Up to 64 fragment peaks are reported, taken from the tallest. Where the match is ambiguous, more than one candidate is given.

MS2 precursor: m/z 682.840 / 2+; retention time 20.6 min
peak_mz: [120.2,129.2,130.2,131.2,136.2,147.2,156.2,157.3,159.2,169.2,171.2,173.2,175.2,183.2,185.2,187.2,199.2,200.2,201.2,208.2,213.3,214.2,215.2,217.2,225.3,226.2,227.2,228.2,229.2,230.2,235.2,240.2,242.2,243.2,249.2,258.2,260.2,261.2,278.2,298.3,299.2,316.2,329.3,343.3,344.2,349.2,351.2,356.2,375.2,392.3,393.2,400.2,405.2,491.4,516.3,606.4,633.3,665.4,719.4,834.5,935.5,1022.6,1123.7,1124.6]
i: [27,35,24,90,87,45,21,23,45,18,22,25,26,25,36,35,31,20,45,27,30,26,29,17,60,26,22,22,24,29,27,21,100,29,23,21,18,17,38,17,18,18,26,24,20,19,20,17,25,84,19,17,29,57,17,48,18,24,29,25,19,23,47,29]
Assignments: 242.2 is b(2)+; 392.3 is y(3)+; 225.3 is b(2)-NH3+; 491.4 is y(4)+; 606.4 is y(5)+; 1123.7 is y(10)+; 147.2 is y(1)+; 278.2 is y(2)+; 129.2 is y(1)-H2O+; 1124.6 is y(10)+ isotope; 719.4 is y(6)+; 834.5 is y(7)+; 343.3 is b(3)+; 1022.6 is y(9)+; 393.2 is y(3)+ isotope; 935.5 is y(8)+; 260.2 is y(2)-H2O+
Proposed peptide: IQTSTDIDVNMK
Confidence: secure, 99%
PTMs: none
Monoisotopic mass: 1363.6653 Da
Protein's organism: Apis mellifera

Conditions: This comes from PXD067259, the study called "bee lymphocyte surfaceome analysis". This one is from Apis mellifera. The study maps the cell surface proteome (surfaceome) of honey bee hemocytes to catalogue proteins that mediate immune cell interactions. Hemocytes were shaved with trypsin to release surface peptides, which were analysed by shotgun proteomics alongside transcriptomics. Sample conditions: material: hemocytes; extract: cell-surface tryptic shaving peptides. Digestion of the proteins employed trypsin. Acquisition: HCD on Orbitrap Exploris 240. Expect fragment mass errors of up to 0.5 m/z.